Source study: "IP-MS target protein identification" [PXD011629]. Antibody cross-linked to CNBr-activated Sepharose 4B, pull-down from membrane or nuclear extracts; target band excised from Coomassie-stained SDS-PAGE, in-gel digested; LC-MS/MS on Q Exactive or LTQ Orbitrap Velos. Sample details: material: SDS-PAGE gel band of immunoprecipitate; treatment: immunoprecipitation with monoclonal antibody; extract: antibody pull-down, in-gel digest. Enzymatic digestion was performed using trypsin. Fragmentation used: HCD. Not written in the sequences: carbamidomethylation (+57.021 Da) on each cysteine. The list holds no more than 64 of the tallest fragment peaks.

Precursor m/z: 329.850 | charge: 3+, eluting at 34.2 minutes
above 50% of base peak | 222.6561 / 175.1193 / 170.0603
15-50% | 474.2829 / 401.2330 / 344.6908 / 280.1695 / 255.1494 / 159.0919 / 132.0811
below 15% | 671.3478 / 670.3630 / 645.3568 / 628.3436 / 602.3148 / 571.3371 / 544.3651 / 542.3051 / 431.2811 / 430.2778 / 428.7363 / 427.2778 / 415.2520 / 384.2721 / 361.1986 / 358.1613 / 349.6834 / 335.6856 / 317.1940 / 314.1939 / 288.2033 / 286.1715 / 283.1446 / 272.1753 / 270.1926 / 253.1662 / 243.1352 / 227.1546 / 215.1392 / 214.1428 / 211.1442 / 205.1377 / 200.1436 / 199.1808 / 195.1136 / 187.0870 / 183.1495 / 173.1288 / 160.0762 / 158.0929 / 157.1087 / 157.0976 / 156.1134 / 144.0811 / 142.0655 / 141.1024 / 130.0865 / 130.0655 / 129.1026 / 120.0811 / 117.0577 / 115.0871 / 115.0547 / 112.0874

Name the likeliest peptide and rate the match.
WIEDLRR
Confidence in the match: 99%

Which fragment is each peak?
112.0874 [Imm-R-17], 157.1087 [y1-18], 158.0929 [y1-17], 159.0919 [Imm-W], 175.1193 [y1], 214.1428 [y3-17(2+)], 215.1392 [int(IE-28)], 222.6561 [y3(2+)], 243.1352 [int(IE)], 270.1926 [int(LR)], 272.1753 [a2], 280.1695 [y4(2+)], 314.1939 [y2-17], 335.6856 [y5-18(2+)], 344.6908 [y5(2+)], 358.1613 [int(IED)], 401.2330 [y6(2+)], 427.2778 [y3-17], 542.3051 [y4-17], 670.3630 [y5-18], 671.3478 [y5-17]

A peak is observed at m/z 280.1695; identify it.
m/z 280.1695, ion y4(2+), the last 4 residues (DLRR), charge 2+.

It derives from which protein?
RAS protein activator like-3 (RASAL3, Q86YV0, Homo sapiens), residues 284 to 290; it is shared, with other genes numbering 1.